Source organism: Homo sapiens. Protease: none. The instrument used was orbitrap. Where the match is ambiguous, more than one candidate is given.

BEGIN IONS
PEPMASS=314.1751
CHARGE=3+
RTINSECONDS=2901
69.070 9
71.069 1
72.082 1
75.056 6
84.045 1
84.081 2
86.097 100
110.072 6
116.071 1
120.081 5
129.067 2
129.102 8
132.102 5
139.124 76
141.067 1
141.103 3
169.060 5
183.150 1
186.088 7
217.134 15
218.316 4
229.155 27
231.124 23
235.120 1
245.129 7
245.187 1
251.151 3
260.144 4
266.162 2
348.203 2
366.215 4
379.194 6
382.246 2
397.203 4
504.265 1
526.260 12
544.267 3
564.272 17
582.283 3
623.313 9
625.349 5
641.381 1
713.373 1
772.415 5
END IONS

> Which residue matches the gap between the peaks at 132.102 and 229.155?
The residue mass of proline (P) is 97.053, which matches the gap of 97.053.

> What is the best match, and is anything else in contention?
#1 APFMKHPL (confident)

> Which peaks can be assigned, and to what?
| m/z | ion |
|---|---|
| 84.081 | imm. K-17 |
| 86.097 | imm. L/I |
| 110.072 | imm. H |
| 120.081 | imm. F |
| 132.102 | y1 |
| 141.103 | a2 |
| 229.155 | y2 |
| 348.203 | y3-18 |
| 366.215 | y3 |
| 397.203 | int MKH |
| 504.265 | int PFMK |
| 625.349 | y5 |
| 772.415 | y6 |

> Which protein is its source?
RNA 3'-terminal phosphate cyclase-like protein (RCL1, Q9Y2P8), residues 106 to 113.